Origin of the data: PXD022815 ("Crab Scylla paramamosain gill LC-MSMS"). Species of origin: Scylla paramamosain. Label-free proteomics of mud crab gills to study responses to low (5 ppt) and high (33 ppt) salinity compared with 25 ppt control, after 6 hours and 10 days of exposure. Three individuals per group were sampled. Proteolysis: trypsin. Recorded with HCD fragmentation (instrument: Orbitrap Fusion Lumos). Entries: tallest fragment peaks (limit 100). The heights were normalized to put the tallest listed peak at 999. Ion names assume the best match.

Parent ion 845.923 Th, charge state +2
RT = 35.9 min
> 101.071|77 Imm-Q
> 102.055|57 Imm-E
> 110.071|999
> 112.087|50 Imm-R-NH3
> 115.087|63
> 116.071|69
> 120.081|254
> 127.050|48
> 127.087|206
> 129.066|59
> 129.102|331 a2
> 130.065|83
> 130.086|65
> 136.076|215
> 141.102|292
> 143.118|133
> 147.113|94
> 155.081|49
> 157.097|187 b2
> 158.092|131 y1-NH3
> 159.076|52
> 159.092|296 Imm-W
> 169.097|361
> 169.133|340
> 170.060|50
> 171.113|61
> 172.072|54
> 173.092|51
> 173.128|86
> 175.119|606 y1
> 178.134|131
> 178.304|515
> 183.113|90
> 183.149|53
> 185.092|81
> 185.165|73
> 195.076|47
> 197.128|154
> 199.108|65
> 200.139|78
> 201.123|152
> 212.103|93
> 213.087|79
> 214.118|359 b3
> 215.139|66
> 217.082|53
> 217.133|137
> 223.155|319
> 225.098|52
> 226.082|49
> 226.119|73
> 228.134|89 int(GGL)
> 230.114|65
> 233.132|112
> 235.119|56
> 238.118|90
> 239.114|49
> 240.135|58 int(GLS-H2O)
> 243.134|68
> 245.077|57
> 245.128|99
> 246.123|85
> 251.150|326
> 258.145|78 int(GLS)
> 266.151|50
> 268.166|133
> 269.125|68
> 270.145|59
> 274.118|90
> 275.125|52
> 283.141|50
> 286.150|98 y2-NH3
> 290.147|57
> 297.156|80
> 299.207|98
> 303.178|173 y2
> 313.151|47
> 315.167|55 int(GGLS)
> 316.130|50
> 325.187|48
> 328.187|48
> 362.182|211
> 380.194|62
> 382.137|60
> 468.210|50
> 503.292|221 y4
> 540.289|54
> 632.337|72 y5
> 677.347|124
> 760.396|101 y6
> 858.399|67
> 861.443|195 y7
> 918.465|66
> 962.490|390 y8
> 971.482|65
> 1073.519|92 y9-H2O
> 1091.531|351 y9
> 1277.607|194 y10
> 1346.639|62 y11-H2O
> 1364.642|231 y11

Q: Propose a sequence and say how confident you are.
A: VGGLSWETTQESLQR
Estimated confidence: 99%
Alternatives: nothing close

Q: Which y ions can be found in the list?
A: y1, y2, y4, y5, y6, y7, y8, y9, y10 and y11.

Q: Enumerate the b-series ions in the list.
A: b2 and b3.

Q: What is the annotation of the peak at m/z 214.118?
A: The identity of the m/z 214.118 peak is b3: the first 3 residues (VGG), charge 1+.